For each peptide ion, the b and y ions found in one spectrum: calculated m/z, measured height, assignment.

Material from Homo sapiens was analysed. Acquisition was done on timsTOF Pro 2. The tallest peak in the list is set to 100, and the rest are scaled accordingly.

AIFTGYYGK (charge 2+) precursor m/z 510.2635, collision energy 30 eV
367.20 37% [y3]
530.26 61% [y4]
587.28 100% [y5]
653.33 16% [b6]
688.33 58% [y6]
835.40 36% [y7]

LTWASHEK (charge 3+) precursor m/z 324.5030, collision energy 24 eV
215.14 47% [b2]
276.16 27% [y2]
286.15 11% [y5++]
413.20 41% [b7++]
413.21 49% [y3]
500.25 87% [y4]
571.28 100% [y5]
757.36 25% [y6]

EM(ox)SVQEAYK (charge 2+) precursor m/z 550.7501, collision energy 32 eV
381.21 99% [y3]
463.19 76% [b4]
510.26 87% [y4]
638.31 100% [y5]
720.29 94% [b6]
737.38 77% [y6]
824.41 86% [y7]

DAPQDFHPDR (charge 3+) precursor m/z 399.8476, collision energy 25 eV
387.20 70% [y3]
393.68 69% [y6++]
457.71 100% [y7++]
506.24 99% [y8++]
524.26 81% [y4]
671.33 94% [y5]
786.35 36% [y6]
914.41 62% [y7]

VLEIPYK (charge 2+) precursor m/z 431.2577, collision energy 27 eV
310.18 65% [y2]
407.23 99% [y3]
520.31 47% [y4]
649.36 67% [y5]
715.40 57% [b6]
762.44 100% [y6]

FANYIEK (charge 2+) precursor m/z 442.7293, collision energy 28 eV
276.16 43% [y2]
333.16 37% [b3]
389.24 44% [y3]
496.22 41% [b4]
552.30 42% [y4]
666.35 100% [y5]
737.38 73% [y6]